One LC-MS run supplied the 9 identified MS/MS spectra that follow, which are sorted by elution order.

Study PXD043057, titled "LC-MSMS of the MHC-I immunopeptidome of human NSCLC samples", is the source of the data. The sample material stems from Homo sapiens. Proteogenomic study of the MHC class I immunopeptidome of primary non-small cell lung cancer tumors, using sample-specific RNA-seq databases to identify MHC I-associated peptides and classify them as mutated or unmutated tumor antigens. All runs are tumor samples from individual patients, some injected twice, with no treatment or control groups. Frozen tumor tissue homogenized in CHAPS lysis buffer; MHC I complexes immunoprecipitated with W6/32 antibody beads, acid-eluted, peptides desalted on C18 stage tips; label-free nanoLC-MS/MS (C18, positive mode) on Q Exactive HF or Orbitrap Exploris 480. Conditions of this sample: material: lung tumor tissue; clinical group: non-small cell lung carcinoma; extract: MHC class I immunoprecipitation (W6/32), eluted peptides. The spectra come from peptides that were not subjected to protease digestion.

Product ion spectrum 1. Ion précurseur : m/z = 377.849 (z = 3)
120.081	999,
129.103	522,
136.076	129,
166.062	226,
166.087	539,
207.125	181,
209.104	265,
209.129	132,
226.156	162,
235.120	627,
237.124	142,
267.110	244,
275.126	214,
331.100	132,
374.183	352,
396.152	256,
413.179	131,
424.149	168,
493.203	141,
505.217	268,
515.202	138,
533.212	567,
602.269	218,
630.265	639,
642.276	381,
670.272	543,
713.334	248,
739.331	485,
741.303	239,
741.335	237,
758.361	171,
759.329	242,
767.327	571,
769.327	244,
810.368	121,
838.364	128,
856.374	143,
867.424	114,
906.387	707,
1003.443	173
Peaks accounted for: 166.087 -> y1 | 237.124 -> y2 | 374.183 -> y3 | 769.327 -> y6 | 906.387 -> y7 | 1003.443 -> y8 | 226.156 -> b2 | 758.361 -> b6 | 209.129 -> b2-NH3 | 741.335 -> b6-NH3 | 396.152 -> internal-HEE | 493.203 -> internal-PHEE | 533.212 -> internal-HEEH | 630.265 -> internal-PHEEH | 767.327 -> internal-PHEEHH | 120.081 -> Imm-F
Top hit: KPHEEHHAF (0.99)
Order not fixed by the main ion series: E4-H6

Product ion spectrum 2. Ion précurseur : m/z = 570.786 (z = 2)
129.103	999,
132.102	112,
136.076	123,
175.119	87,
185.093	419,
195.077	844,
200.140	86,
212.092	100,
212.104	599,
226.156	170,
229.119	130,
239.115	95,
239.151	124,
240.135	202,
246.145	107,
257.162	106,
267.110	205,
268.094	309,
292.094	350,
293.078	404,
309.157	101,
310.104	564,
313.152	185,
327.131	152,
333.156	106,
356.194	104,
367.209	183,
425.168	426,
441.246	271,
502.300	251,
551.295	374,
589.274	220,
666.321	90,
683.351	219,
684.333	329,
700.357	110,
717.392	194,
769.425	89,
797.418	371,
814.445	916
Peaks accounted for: 132.102 -> y1 | 246.145 -> y2 | 502.300 -> y4 | 717.392 -> y6 | 814.445 -> y7 | 212.104 -> b2 | 327.131 -> b3 | 229.119 -> y2-NH3 | 356.194 -> y3-H2O | 797.418 -> y7-NH3 | 195.077 -> b2-NH3 | 310.104 -> b3-NH3 | 185.093 -> internal-PS | 257.162 -> internal-QK | 313.152 -> internal-PSQ | 441.246 -> internal-PSQK | 683.351 -> internal-PSQKQN
Top hit: NPDPSQKQNL (0.99)
Order not fixed by the main ion series: N1-P2, S5-Q6, K7-Q8

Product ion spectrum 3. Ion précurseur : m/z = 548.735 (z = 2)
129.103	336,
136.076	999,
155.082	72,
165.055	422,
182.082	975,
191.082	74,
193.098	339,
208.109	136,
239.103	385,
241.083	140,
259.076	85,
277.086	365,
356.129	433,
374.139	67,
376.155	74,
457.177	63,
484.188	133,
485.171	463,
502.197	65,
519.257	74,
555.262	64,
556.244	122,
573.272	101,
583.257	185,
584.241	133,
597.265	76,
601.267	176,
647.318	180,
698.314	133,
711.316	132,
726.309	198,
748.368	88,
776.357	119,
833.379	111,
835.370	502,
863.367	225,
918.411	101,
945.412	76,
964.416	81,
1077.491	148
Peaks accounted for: 182.082 -> y1 | 239.103 -> y2 | 502.197 -> b4 | 601.267 -> b5 | 208.109 -> b2-H2O | 356.129 -> b3-NH3 | 484.188 -> b4-H2O | 485.171 -> b4-NH3 | 583.257 -> b5-H2O | 584.241 -> b5-NH3 | 711.316 -> b6-H2O | 573.272 -> a5 | 259.076 -> internal-M[Oxidation]E-H2O | 277.086 -> internal-M[Oxidation]E | 374.139 -> internal-PM[Oxidation]E | 376.155 -> internal-M[Oxidation]EV | 136.076 -> Imm-Y
Top hit: QPM[Oxidation]EVQEGY (0.99)
Order not fixed by the main ion series: Q1-E4, Q6-E7

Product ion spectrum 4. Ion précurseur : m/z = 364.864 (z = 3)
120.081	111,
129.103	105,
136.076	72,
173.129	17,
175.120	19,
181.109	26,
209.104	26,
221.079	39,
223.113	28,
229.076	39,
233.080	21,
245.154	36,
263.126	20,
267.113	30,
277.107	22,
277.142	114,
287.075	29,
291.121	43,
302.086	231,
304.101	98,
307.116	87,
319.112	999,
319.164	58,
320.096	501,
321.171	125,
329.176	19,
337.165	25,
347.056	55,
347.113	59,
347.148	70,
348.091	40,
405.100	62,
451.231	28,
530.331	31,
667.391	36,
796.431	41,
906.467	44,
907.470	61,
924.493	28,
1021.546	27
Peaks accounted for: 530.331 -> y4 | 667.391 -> y5 | 796.431 -> y6 | 924.493 -> y7 | 1021.546 -> y8 | 907.470 -> y7-NH3
Top hit: APQEHERIL (0.90)
Order not fixed by the main ion series: E6-L9

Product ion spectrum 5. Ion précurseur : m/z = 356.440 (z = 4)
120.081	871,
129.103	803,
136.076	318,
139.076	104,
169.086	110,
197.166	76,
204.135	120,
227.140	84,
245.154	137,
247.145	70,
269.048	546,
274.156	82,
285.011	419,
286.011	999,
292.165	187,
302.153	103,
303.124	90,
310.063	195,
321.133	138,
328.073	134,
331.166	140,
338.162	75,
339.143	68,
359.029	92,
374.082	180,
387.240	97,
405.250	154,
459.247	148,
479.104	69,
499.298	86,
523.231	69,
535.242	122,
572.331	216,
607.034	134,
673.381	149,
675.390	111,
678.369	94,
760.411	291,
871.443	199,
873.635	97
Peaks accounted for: 459.247 -> y3 | 572.331 -> y4 | 673.381 -> y5 | 760.411 -> y6 | 292.165 -> b2 | 405.250 -> b3 | 871.443 -> y7-H2O | 274.156 -> b2-H2O | 387.240 -> b3-H2O | 535.242 -> internal-YLEE | 120.081 -> Imm-F | 136.076 -> Imm-Y
Top hit: KYLEESTIRHF (0.99)
Order not fixed by the main ion series: K1-Y2, R9-F11

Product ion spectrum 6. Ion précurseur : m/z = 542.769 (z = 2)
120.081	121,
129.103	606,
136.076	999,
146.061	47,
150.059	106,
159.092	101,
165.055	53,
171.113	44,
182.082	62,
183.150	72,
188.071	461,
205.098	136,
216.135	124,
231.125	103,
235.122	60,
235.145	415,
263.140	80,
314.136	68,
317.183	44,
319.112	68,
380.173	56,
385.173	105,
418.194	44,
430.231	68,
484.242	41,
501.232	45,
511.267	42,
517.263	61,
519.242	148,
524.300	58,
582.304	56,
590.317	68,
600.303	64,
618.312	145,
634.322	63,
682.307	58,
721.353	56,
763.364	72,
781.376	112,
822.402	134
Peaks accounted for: 205.098 -> y1 | 634.322 -> y5 | 721.353 -> y6 | 822.402 -> y7 | 263.140 -> b2 | 781.376 -> b7 | 763.364 -> b7-H2O | 235.145 -> a2 | 216.135 -> internal-SK | 317.183 -> internal-TSK | 418.194 -> internal-SKSD | 430.231 -> internal-KSDV | 136.076 -> Imm-Y | 159.092 -> Imm-W
Top hit: VYTSKSDVW (0.99)
Order not fixed by the main ion series: V1-Y2, K5-D7

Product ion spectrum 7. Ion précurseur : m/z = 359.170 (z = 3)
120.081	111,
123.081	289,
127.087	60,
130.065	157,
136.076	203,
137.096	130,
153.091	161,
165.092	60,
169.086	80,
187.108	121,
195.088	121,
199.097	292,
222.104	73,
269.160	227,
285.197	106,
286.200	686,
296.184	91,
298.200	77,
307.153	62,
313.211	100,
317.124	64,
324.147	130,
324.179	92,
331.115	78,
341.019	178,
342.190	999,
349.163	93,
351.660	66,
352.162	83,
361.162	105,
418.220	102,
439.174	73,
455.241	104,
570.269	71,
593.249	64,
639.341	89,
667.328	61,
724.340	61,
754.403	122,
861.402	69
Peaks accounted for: 269.160 -> y2 | 455.241 -> y3 | 570.269 -> y4 | 667.328 -> y5 | 724.340 -> y6 | 861.402 -> y7 | 352.162 -> b3 | 187.108 -> a2
Top hit: DVHGPDWHL (0.90)
Order not fixed by the main ion series: D1-V2, H8-L9

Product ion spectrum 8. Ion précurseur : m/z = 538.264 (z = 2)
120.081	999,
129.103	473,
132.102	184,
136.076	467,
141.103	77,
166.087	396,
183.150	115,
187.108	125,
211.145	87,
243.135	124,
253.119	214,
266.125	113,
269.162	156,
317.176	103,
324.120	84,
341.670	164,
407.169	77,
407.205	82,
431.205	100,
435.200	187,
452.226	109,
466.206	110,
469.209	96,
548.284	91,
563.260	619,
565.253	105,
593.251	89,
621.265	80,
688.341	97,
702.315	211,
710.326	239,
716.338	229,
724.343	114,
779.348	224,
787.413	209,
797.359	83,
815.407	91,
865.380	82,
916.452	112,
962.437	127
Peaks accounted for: 166.087 -> y1 | 253.119 -> y2 | 865.380 -> y7 | 962.437 -> y8 | 211.145 -> b2 | 548.284 -> b5 | 183.150 -> a2 | 435.200 -> internal-PAEH | 466.206 -> internal-AEHQ | 563.260 -> internal-PAEHQ | 710.326 -> internal-PAEHQF | 120.081 -> Imm-F
Top hit: LPAEHQFSF (0.99)
Order not fixed by the main ion series: A3-H5, Q6-F7

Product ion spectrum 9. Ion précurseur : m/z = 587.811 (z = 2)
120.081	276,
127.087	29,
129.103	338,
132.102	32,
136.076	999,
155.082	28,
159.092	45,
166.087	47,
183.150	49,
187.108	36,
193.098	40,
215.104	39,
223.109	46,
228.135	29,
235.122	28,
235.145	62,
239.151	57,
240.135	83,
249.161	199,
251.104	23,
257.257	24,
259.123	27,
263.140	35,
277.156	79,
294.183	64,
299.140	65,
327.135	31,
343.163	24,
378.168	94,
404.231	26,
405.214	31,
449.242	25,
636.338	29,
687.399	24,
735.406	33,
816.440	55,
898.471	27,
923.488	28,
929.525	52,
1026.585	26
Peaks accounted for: 166.087 -> y1 | 294.183 -> y2 | 636.338 -> y5 | 735.406 -> y6 | 898.471 -> y7 | 277.156 -> b2 | 404.231 -> y3-H2O | 405.214 -> y3-NH3 | 249.161 -> a2 | 187.108 -> internal-VD-CO | 215.104 -> internal-VD | 228.135 -> internal-VQ | 235.145 -> internal-YV-CO | 263.140 -> internal-YV | 299.140 -> internal-YY-CO | 327.135 -> internal-YY | 343.163 -> internal-DVQ | 378.168 -> internal-YVD | 120.081 -> Imm-F | 136.076 -> Imm-Y
Top hit: IYYVDVQKF (0.99)
Order not fixed by the main ion series: I1-Y2, D5-Q7